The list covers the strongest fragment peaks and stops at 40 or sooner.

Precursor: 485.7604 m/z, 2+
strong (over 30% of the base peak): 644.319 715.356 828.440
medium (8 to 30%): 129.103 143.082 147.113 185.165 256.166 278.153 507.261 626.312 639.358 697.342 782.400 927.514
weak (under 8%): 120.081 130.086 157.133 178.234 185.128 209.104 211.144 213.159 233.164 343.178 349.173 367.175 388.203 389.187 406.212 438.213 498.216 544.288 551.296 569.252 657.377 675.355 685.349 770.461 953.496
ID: [Carbamyl]-VIAHTQMK
Conf.: good
Could also be: none close
PTMs: carbamylation on the N-terminus
Elemental formula: C41H71N13O12S
Monoisotopic mass: 969.5066 Da
Matched intensity: 77%
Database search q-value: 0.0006
Neutral mass: 969.506 Da
Ions assigned: 129.103 y1-H2O | 130.086 y1-NH3 | 143.082 b1 | 147.113 y1 | 157.133 int(IA-CO) | 185.128 int(IA) | 209.104 int(AH) | 256.166 b2 | 278.153 y2 | 349.173 y6-H2O++ | 367.175 int(HTQ) | 388.203 y3-H2O | 389.187 y3-NH3 | 406.212 y3 | 438.213 int(AHTQ) | 498.216 int(HTQM) | 507.261 y4 | 626.312 y5-H2O | 644.319 y5 | 675.355 b6-H2O | 697.342 y6-H2O | 715.356 y6 | 828.440 y7

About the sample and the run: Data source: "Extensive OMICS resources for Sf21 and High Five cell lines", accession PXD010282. The study's record names Spodoptera frugiperda and Trichoplusia ni. Conditions of this sample: strain: High Five; material: cells; extract: tryptic peptides, high pH reversed-phase prefractionated; method: MaxQuant Andromeda peak list, HCD FTMS. Digestion enzyme: trypsin. The peak lists were processed by MaxQuant, which moves fragments of known charge to their 1+ m/z.